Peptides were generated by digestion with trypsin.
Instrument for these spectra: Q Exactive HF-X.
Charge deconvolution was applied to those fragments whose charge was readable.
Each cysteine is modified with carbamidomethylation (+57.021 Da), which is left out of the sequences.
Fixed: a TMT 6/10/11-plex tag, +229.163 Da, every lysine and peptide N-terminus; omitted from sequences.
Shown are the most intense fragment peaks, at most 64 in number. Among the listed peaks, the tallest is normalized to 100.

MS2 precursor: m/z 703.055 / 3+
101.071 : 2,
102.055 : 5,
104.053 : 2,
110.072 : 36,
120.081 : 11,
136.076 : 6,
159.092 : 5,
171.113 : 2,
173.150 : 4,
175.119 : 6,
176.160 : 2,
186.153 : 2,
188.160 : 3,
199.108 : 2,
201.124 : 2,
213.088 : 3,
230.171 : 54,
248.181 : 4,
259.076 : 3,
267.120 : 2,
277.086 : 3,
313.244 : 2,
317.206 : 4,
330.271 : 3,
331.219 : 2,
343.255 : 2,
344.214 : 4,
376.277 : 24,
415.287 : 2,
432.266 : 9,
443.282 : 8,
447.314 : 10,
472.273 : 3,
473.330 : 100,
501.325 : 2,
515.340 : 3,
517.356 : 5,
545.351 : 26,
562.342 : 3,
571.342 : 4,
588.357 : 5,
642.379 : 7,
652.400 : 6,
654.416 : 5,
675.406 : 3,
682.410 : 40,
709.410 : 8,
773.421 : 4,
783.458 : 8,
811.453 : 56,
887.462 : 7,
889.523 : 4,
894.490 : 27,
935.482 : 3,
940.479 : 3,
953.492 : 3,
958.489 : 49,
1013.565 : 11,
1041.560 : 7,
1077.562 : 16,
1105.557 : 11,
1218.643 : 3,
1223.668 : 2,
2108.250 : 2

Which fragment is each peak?
  376.28 y1 +K
  473.33 y2 +P
  588.36 y3 +D
  889.52 y6 +STL
  331.22 b1 +T
  432.27 b2 +T
  545.35 b3 +I
  682.41 b4 +H
  811.45 b5 +E
  958.49 b6 +M[Oxidation]
  1105.56 b7 +F
  1218.64 b8 +L
  894.49 b6-CH4SO
  940.48 b6-H2O
  1041.56 b7-CH4SO
  517.36 a3
  654.42 a4
  783.46 a5
  1077.56 a7
  201.12 internal-LS
  213.09 internal-DP
  259.08 internal-EM[Oxidation]-H2O
  277.09 internal-EM[Oxidation]
  102.06 immonium E
  104.05 immonium M
  110.07 immonium H
  120.08 immonium F
  230.17 tag ion

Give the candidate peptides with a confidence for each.
TTIHEM[Oxidation]FLSTLDPK
Estimated probability: 99%

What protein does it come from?
Acyl-coenzyme A thioesterase 9, mitochondrial (ACOT9, Q9Y305), residues 259 to 272.

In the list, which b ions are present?
b1, b2, b3, b4, b5, b6, b7 and b8.

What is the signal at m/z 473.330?
m/z 473.330 is labelled y2, which refers to the last 2 residues (PK), charge 1+.